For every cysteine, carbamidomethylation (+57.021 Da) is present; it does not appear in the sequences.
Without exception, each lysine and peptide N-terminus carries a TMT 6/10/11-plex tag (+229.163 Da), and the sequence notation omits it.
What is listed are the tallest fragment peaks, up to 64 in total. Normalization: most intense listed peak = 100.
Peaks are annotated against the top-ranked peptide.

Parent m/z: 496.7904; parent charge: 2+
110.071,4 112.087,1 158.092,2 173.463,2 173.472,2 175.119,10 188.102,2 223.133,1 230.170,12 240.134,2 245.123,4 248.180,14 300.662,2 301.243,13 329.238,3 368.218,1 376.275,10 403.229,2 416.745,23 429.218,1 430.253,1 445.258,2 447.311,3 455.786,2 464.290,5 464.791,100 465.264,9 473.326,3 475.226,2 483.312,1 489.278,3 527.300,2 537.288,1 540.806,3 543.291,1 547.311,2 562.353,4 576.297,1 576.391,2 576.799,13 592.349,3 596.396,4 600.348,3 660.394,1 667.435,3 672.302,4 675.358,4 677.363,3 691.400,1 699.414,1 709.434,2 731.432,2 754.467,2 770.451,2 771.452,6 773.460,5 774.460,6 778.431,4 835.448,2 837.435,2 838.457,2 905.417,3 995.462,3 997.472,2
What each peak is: 175.119: y1 +R, 329.238: b1 +V, 547.311: b3 +M[Oxidation]A, 660.394: b4 +L, 731.432: b5 +A, 158.092: y1-NH3, 245.123: y2-NH3, 600.348: y6-CH4SO, 483.312: b3-CH4SO, 596.396: b4-CH4SO, 667.435: b5-CH4SO, 754.467: b6-CH4SO, 301.243: a1, 464.791: parent-CH4SO^2, 112.087: immonium R-NH3, 230.170: whole tag
Sequences that fit:
1) VM[Oxidation]ALASR, fairly high, 90%
Mods: oxidation on M2 | Molecular formula: C39[13C]4H78N11[15N]O12S | Mass error: -2.5 ppm | Bond coverage: 5 of 6 | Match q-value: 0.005 | From protein: Calcium-transporting ATPase (CTHT_0054200, G0SBN4) | Position in protein: 549-555 | Protein's organism: Chaetomium thermophilum | Neutral mass: 991.566 Da

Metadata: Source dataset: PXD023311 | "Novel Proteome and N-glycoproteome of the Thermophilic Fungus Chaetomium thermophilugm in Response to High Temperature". Biological source: Thermochaetoides thermophila. The sample: strain: CGMCC 3.17990; material: mycelium; medium: CCM medium; time: 3 days growth; temperature: 30, 50 and 55 °C mixed in one TMT set; fraction: 5. Digestion: trypsin. The measurements used Q Exactive Plus as the mass spectrometer and HCD for fragmentation.